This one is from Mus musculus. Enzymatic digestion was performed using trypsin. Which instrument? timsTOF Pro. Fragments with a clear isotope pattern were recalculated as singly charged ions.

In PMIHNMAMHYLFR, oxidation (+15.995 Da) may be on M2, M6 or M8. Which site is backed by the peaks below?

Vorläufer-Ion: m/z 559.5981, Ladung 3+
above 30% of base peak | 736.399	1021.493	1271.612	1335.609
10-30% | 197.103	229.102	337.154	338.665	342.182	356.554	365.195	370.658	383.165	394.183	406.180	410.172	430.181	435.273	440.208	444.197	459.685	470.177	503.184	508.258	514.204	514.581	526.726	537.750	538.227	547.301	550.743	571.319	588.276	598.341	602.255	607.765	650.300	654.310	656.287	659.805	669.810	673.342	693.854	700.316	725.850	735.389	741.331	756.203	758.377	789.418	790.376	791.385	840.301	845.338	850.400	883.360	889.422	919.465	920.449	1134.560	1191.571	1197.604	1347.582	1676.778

b6++ at 370.658 and b7++ at 406.180 will fit M6 but will not fit M8. Putting the modification on M6 matches b2+ at 229.102, b3+ at 342.182 and y10+ at 1335.609; putting it on M2 does not. The answer is M6, corresponding to PMIHNM[Oxidation]AMHYLFR.

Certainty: fairly confident, 95%
Labelled peaks: {"229.10": "b2+", "342.18": "b3+", "365.20": "int. IHN", "370.66": "b6++", "406.18": "b7++", "435.27": "y3+", "598.34": "y4+", "659.81": "y10-NH3++", "735.39": "y5+", "790.38": "y12++", "920.45": "y7-NH3+", "1271.61": "y10-CH4SO+", "1335.61": "y10+", "1676.78": "precursor+"}